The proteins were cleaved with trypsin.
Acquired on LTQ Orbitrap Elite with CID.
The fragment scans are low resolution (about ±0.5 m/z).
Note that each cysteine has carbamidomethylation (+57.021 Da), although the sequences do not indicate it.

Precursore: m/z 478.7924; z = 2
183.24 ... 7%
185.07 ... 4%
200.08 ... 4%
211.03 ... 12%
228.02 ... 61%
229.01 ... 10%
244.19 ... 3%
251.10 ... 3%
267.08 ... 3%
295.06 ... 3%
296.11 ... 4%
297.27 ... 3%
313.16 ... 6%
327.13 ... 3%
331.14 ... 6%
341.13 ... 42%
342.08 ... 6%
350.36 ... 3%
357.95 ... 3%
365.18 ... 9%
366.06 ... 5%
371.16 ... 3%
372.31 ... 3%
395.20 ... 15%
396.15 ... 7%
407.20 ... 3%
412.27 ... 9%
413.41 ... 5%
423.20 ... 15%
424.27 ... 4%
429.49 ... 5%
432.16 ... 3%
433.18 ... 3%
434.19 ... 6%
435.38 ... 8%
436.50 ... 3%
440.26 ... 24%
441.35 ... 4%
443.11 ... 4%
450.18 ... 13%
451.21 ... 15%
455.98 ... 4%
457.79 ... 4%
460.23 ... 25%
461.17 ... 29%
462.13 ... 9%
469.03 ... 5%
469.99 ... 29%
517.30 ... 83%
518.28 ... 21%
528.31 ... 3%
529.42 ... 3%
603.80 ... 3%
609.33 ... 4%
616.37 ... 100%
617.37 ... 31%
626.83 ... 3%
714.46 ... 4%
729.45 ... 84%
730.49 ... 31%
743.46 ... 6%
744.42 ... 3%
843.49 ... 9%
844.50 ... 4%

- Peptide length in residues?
  Residues: 9.

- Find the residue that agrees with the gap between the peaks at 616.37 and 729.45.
  The gap amounts to 113.08; the matching residue is leucine or isoleucine (L/I) at residue mass 113.08.

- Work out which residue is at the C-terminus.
  Lysine, written K.

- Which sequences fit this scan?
  LNIVGELAK
Chance of being right: 99%
Could also be: none

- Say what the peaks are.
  [(211.03, "b2-NH3"), (228.02, "b2"), (331.14, "y3"), (341.13, "b3"), (365.18, "y7^2"), (412.27, "a4"), (423.20, "b4-NH3"), (424.27, "b4-NH3 13C"), (440.26, "b4"), (441.35, "b4 13C"), (460.23, "y4"), (469.99, "prec-H2O^2"), (517.30, "y5"), (518.28, "y5 13C"), (609.33, "b6-NH3"), (616.37, "y6"), (617.37, "y6 13C"), (729.45, "y7"), (730.49, "y7 13C"), (843.49, "y8"), (844.50, "y8 13C")]

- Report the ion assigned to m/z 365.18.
  m/z 365.18 is identified as y7^2, representing the last 7 residues (IVGELAK), charge 2+.

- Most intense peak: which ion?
  The ion y6 gives the peak at m/z 616.37; it corresponds to the last 6 residues (VGELAK), charge 1+.

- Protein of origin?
  6-phospho-beta-glucosidase (HNR31_003242, A0A7V9Z9A0), residues 49 to 57.